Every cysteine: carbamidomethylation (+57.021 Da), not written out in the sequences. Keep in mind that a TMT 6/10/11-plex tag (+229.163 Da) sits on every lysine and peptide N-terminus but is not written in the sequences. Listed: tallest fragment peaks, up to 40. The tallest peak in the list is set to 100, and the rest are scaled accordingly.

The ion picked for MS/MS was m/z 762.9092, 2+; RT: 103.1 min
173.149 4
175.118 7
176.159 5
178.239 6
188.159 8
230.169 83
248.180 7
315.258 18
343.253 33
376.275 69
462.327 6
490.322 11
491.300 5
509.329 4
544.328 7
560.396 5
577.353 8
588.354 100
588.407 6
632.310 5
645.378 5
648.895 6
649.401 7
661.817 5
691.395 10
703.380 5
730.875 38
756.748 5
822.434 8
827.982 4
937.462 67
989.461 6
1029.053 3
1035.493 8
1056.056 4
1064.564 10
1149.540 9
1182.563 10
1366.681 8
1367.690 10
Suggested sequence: IFSNMDPDK
Assignment confidence: 0.99
Modified residues: only the fixed ones
Elemental formula: C62[13C]8H111N13[15N]2O20S
Calculated monoisotopic mass: 1523.8060 Da
Bonds covered: 8 of 8
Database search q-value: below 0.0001
Annotation: 230.169: tag ion, 315.258: a1, 343.253: b1, 376.275: y1, 462.327: a2, 490.322: b2, 491.300: y2, 577.353: b3, 588.354: y3, 691.395: b4, 703.380: y4, 822.434: b5, 937.462: b6, 1035.493: y7, 1149.540: b8, 1182.563: y8

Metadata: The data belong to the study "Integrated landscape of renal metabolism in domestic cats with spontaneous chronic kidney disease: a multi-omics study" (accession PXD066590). The sample comes from Felis catus. Digestion: trypsin. MS/MS acquired on Orbitrap Fusion Lumos.